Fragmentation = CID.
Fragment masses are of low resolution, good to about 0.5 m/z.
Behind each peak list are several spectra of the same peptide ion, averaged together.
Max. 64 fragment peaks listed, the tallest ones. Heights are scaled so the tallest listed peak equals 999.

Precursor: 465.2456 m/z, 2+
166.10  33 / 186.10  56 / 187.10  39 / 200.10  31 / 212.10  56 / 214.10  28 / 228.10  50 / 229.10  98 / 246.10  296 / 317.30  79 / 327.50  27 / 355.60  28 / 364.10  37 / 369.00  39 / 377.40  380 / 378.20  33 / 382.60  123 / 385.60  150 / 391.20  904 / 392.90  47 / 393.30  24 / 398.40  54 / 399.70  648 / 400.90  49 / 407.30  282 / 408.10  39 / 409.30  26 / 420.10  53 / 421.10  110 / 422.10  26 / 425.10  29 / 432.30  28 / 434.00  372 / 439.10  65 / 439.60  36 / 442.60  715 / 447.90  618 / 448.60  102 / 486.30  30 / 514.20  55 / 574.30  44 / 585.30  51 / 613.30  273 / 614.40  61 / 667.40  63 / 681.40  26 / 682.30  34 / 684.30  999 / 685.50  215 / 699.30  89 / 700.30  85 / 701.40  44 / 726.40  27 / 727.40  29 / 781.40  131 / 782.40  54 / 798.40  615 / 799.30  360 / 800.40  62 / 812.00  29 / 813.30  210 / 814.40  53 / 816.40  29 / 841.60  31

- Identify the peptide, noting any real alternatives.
  1) VYHNVANL [0.99]

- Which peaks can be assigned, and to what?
  246.10 y2
317.30 y3
514.20 b4
613.30 b5
684.30 b6
798.40 b7
399.70 b7++
228.10 y2-H2O
229.10 y2-NH3
813.30 y7-NH3
781.40 b7-NH3
585.30 a5
614.40 b5 isotope
782.40 b7-NH3 isotope
799.30 b7 isotope
814.40 y7-NH3 isotope